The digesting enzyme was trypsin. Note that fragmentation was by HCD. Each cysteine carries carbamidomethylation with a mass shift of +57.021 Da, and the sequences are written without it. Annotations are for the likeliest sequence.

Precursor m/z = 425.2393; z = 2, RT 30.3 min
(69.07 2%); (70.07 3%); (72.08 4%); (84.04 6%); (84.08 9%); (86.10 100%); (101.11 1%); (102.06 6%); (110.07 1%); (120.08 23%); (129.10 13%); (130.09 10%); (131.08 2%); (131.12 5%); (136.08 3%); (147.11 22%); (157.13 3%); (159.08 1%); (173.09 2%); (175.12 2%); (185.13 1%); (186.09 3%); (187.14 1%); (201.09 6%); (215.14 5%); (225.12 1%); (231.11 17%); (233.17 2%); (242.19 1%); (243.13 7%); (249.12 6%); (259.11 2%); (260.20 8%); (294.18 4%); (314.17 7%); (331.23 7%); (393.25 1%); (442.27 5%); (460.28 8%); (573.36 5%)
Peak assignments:
86.10	imm. L/I
120.08	imm. F
147.11	y1
129.10	y1-H2O
130.09	y1-NH3
84.08	imm. K-NH3
460.28	y4
260.20	y2
314.17	int(IEA)
331.23	y3
243.13	int(IE)
249.12	a2
84.04	imm. E-H2O
201.09	int(EA)
102.06	a1
215.14	int(IE-CO)
442.27	y4-H2O
573.36	y5
157.13	int(AL-CO)
259.11	b2-H2O
173.09	int(EA-CO)
242.19	y2-H2O
185.13	int(AL)
101.11	imm. K
225.12	int(IE-H2O)
Peptide call: EFIEALK (99%)
PTMs: none
Formula: C40H64N8O12
Precursor error: -0.4 ppm
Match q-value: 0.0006
Observed mass: 848.464 Da
Residues the ladder does not order: E1-F2